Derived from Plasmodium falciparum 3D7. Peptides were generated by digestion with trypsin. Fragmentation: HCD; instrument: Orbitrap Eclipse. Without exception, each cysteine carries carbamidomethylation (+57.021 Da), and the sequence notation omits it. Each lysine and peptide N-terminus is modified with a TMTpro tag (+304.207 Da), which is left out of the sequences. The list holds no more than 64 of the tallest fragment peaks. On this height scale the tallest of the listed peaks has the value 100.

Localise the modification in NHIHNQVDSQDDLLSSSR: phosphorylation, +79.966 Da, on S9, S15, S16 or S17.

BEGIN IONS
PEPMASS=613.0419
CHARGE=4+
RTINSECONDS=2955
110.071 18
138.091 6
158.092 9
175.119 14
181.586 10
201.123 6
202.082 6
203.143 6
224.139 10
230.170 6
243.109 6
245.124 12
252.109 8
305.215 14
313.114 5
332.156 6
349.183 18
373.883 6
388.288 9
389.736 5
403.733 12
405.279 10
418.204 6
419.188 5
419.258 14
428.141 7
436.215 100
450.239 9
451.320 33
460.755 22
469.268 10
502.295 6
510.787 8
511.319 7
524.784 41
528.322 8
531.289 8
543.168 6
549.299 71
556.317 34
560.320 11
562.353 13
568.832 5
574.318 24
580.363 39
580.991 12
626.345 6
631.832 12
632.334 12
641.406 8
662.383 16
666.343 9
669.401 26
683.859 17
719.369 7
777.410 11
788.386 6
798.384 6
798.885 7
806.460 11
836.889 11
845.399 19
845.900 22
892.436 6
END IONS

For y4 at 436.215, y5 at 549.299 and y6 at 662.383, S9 gives a match and placement on S15 gives none. ion(s): y3 at 349.183, y4 at 436.215 and y5 at 549.299 | fits: S9 | does not fit: S16. y3 at 349.183, y4 at 436.215 and y5 at 549.299 can be matched with the modification on S9, but not with it on S17. Result: site S9, NHIHNQVDS(ph)QDDLLSSSR.

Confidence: 99%
Peak annotations:
ion	m/z
imm H	110.07
y1-NH3	158.09
y1	175.12
int(LS)	201.12
int(NQ)	243.11
y2-NH3	245.12
int(HN)	252.11
whole tag	305.22
y3-NH3	332.16
y3	349.18
b4++	403.73
y4-H2O	418.20
y4-NH3	419.19
b1	419.26
y4	436.22
b5++	460.76
b6++	524.78
a2	528.32
y5-H2O	531.29
y5	549.30
b2	556.32
b7++	574.32
b8++	631.83
b8++ M+1	632.33
a3	641.41
y6	662.38
b9-H3PO4++	666.34
b3	669.40
y7	777.41
b4	806.46
b12-H3PO4++	845.40
b12-H3PO4++ M+1	845.90
y8	892.44